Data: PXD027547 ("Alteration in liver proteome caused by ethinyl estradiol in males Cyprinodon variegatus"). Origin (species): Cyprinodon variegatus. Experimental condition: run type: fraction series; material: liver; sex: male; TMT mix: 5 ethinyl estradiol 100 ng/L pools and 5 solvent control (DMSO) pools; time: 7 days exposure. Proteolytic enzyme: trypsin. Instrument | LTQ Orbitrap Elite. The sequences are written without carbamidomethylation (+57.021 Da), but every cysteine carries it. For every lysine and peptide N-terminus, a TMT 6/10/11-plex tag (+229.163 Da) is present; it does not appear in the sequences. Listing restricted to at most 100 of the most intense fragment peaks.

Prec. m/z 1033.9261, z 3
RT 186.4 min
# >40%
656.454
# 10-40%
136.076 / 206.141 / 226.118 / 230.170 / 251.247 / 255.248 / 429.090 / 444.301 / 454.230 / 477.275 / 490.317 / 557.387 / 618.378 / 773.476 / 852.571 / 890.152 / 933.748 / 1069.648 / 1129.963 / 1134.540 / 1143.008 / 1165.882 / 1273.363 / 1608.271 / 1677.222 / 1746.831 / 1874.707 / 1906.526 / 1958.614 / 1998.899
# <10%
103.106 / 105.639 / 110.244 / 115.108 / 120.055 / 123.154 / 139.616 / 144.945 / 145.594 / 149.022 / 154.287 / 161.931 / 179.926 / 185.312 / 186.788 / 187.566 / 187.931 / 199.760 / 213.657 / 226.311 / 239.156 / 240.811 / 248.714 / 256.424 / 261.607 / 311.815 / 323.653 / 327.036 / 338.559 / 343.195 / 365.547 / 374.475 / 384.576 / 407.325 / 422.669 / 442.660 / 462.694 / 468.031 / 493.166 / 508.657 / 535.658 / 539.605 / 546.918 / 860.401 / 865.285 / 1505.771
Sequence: LTLVPVYTSPQLDLTCPLLQQNK, fairly confident
Modified residues: only the fixed ones; Chemical formula: C135[13C]8H237N31[15N]2O40S; Calculated monoisotopic mass: 3098.7455 Da; Precursor error: +3.5 ppm; Matched intensity: 31%; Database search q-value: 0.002; Precursor neutral mass: 3098.756 Da; Residues the ladder does not order: L1-T2, P5-V6, Y7-C16, P17-Q20, N22-K23
Identified fragments:
136.076  Y immonium
230.170  intact tag
444.301  b2
454.230  internal PQLD
490.317  y2
557.387  b3
618.378  y3
656.454  b4
852.571  b6
1069.648  y7